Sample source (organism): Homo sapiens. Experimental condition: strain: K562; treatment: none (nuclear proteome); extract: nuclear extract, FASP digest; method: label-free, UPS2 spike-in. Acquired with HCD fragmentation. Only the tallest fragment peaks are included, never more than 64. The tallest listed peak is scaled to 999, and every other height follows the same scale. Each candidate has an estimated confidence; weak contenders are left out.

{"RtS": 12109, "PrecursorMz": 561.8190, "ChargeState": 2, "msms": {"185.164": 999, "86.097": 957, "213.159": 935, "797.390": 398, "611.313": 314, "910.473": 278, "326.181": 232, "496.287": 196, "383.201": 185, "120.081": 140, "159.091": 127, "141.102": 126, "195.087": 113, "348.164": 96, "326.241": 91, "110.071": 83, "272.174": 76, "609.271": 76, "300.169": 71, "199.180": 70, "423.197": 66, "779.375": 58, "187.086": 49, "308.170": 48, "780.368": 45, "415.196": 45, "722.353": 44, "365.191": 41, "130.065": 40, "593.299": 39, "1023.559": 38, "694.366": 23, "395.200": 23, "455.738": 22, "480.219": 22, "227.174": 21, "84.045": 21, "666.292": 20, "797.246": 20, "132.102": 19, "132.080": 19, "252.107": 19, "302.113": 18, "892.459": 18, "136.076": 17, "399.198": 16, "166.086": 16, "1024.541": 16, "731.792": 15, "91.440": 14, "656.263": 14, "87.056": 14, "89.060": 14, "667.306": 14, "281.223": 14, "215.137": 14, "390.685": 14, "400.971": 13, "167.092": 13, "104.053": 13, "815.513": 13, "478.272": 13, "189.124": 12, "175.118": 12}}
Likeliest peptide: VLLWDIGHGL
How sure: almost certain, 99%
Modifications: none
Chemical formula: C54H83N13O13
Mass error: +0.1 ppm
Explained intensity: 85%
Source protein: Transcription initiation factor TFIID subunit 5 (TAF5, Q15542)
Location: 693-702
Stretches of unproven order: none
Matched peaks:
  86.097 imm. L/I
  110.071 imm. H
  132.102 y1
  159.091 imm. W
  167.092 internal GH-CO
  185.164 a2
  189.124 y2
  195.087 internal GH
  199.180 internal LL-CO
  213.159 b2
  227.174 internal LL
  252.107 internal GHG
  272.174 internal LW-CO
  300.169 internal LW
  302.113 internal WD
  308.170 y3-H2O
  326.181 y3
  326.241 b3
  365.191 y4-H2O
  383.201 y4
  399.198 y7++
  415.196 internal LWD
  423.197 internal DIGH
  455.738 y8++
  496.287 y5
  593.299 y6-H2O
  611.313 y6
  779.375 y7-H2O
  797.390 y7
  892.459 y8-H2O
  910.473 y8
  1023.559 y9